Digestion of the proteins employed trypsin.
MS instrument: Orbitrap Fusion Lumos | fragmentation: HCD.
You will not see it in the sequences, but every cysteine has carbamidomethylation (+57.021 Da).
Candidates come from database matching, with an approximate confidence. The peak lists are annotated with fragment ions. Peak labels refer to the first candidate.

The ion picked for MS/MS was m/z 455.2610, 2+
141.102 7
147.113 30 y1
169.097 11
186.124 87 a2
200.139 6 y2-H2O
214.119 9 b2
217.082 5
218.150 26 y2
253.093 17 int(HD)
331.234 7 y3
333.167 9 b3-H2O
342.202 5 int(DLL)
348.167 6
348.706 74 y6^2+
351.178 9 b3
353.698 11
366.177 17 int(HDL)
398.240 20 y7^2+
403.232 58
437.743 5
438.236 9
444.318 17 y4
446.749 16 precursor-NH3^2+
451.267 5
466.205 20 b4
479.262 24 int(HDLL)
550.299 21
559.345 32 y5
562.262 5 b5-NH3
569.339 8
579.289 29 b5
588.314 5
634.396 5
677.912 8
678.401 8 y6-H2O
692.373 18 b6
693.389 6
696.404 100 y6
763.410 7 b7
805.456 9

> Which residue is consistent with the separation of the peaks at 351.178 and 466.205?
Peak-to-peak difference 115.027; matches aspartate (D), residue mass 115.027.

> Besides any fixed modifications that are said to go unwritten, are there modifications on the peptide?
No.

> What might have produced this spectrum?
NVHDLLAK
How sure: 99%

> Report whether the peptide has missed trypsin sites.
No.

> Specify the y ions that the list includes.
y1, y2, y3, y4, y5, y6 and y7.

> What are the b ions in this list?
b2, b3, b4, b5, b6 and b7.